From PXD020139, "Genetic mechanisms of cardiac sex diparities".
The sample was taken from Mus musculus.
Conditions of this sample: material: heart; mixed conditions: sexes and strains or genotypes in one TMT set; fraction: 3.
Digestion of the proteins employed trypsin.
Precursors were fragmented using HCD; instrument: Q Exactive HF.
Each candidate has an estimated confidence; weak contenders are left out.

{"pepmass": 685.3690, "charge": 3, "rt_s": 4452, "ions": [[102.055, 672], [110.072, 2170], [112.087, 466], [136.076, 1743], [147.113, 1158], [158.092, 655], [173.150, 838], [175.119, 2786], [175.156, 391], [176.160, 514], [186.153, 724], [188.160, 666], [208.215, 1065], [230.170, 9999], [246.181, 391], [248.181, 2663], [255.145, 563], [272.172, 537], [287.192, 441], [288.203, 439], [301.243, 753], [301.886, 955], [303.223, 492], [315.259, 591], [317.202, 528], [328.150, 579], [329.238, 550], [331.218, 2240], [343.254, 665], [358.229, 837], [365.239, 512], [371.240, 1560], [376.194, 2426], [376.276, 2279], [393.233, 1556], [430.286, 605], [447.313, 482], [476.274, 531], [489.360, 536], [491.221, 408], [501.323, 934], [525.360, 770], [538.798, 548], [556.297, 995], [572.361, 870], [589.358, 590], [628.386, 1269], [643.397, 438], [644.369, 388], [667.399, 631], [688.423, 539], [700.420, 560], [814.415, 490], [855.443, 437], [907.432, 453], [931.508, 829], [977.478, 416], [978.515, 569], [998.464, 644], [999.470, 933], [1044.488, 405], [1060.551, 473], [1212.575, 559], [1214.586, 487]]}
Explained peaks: Imm-E (102.055) | Imm-R-NH3 (112.087) | Imm-Y (136.076) | y1-NH3 (158.092) | y1 (175.119) | intact tag (230.170) | b1 (317.202) | y3 (376.194) | b2 (430.286) | y4 (491.221) | b3 (501.323) | y7^2 (538.798) | b4 (572.361) | b5 (643.397) | b6 (700.420) | b8 (978.515)
Candidates:
1. (tmt)-SLAAAGYDVEK(tmt)N(deam)NSR, probability 98%
PTMs: a TMT 6/10/11-plex tag on the N-terminus, a TMT 6/10/11-plex tag on K11 and deamidation on N12
Molecular formula: C82[13C]8H146N22[15N]2O30
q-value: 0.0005
Protein: Histone H1.1 (H1-1, P43275)
Position in protein: 67-81